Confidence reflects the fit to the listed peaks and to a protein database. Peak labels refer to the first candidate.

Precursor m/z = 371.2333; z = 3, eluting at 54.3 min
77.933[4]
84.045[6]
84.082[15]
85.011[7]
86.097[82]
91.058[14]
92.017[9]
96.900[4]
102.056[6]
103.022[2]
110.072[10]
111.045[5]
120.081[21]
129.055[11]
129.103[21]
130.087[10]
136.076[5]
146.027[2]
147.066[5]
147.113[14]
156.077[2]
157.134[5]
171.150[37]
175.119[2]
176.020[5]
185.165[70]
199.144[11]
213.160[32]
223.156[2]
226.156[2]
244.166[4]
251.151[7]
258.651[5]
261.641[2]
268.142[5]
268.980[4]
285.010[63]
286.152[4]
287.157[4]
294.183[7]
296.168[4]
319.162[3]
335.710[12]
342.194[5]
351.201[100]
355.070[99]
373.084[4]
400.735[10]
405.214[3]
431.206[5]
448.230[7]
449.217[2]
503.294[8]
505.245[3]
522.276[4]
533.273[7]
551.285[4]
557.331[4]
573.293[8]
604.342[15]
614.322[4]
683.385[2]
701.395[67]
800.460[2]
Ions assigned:
| m/z | ion |
|---|---|
| 84.045 | imm(E-H2O) |
| 84.082 | imm(K-NH3) |
| 86.097 | imm(L/I) |
| 102.056 | imm(E) |
| 129.103 | y1-H2O |
| 130.087 | y1-NH3 |
| 147.113 | y1 |
| 171.150 | internal VV-CO |
| 185.165 | a2 |
| 199.144 | internal VV |
| 213.160 | b2 |
| 268.142 | internal RE-H2O |
| 286.152 | internal RE |
| 342.194 | y6-H2O^2 |
| 351.201 | y6^2 |
| 400.735 | y7^2 |
| 503.294 | y4 |
| 604.342 | y5 |
| 683.385 | y6-H2O |
| 701.395 | y6 |
| 800.460 | y7 |
Leading candidate: VIVVPTAREK
P(correct): 0.99
Alternatives: none close
Mods: none | Molecular formula: C50H90N14O14 | Calculated mass: 1110.6761 Da | Precursor mass error: +1.8 ppm | Share of listed intensity explained: 57% | Precursor neutral mass: 1110.678 Da | Order not fixed by the main ion series: V1-I2, A7-E9

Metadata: Sample organism: Mus musculus. Enzyme used for proteolysis: trypsin. The spectra come from Q Exactive, and fragmentation was by HCD.